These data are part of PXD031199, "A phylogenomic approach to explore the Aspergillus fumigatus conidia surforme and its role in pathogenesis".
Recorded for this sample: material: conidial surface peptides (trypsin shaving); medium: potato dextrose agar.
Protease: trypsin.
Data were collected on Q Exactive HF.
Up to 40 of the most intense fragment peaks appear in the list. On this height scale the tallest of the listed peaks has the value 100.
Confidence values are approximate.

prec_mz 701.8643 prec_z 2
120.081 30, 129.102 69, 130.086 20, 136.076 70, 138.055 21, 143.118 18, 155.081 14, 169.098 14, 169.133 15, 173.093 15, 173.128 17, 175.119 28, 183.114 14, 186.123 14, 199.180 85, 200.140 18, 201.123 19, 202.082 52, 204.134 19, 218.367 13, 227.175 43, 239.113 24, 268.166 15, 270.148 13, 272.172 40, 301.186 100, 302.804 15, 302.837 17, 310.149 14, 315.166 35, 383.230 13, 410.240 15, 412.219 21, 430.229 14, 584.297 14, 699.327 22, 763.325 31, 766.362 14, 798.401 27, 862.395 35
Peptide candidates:
1. ILSNIVDAM(ox)EPGK - 99%
Precursor error: -2.4 ppm
Share of listed intensity explained: 50%
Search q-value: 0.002
Precursor neutral mass: 1401.714 Da
Stretches of unproven order: S3-I5, D7-M9, G12-K13
Identified fragments: y2+ at 204.134 | y3+ at 301.186 | y4+ at 430.229 | y7+ at 763.325 | y8+ at 862.395 | b2+ at 227.175 | y1-H2O+ at 129.102 | y1-NH3+ at 130.086 | y2-H2O+ at 186.123 | y4-H2O+ at 412.219 | y7-CH4SO+ at 699.327 | y8-CH4SO+ at 798.401 | b4-H2O+ at 410.240 | a2+ at 199.180 | int LSN at 315.166